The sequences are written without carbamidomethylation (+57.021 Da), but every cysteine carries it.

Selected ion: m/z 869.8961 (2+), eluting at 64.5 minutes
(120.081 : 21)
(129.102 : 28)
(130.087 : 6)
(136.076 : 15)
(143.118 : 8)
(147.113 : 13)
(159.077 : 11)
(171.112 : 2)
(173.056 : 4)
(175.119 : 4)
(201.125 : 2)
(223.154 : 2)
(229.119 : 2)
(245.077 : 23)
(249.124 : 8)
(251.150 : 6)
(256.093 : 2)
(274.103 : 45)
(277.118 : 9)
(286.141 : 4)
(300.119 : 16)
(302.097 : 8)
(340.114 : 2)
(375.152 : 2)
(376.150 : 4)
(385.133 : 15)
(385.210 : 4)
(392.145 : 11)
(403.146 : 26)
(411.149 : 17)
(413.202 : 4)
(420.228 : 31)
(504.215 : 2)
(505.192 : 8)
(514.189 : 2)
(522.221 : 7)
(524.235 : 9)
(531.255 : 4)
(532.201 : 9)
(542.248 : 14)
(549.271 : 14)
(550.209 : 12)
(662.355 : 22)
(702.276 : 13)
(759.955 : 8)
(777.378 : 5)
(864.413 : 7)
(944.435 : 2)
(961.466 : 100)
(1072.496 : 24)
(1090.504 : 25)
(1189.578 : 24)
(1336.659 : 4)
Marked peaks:
147.113 y1
420.228 y3
549.271 y4
662.355 y5
777.378 y6
864.413 y7
961.466 y8
1090.504 y9
1189.578 y10
159.077 b2
274.103 b3
403.146 b4
550.209 b5
129.102 y1-H2O
130.087 y1-NH3
531.255 y4-H2O
944.435 y8-NH3
1072.496 y9-H2O
256.093 b3-H2O
385.133 b4-H2O
532.201 b5-H2O
375.152 a4
522.221 a5
173.056 int. GD
201.125 int. VE-CO
229.119 int. VE
245.077 int. DE
249.124 int. EF-CO
277.118 int. EF
300.119 int. PSD
302.097 int. GDE
392.145 int. DEF
413.202 int. VEPS
542.248 int. PSDLE
702.276 int. PSDLEC
120.081 Imm-F
Proposed peptide: TGDEFVEPSDLECLK
Match probability: 99%
Modified residues: only the fixed ones
Chemical formula: C74H115N17O29S
Theoretical neutral mass: 1737.7767 Da
Precursor mass error: +0.5 ppm
Intensity explained: 85%
Backbone bonds with an ion: 12 of 14
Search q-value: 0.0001
Neutral mass: 1737.778 Da

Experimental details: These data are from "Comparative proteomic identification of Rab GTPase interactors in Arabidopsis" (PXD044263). Taxon: Arabidopsis thaliana. Recorded for this sample: strain: Col-0; material: roots; treatment: naphthyl acetic acid; dose: 5 µM; time: 3 days after treatment (17 days growth); medium: 0.3x Murashige and Skoog, 1% sucrose, liquid; extract: anti-GFP co-immunoprecipitation of crosslinked microsomes. Peptides were generated by digestion with trypsin. Analysis was carried out on Q Exactive.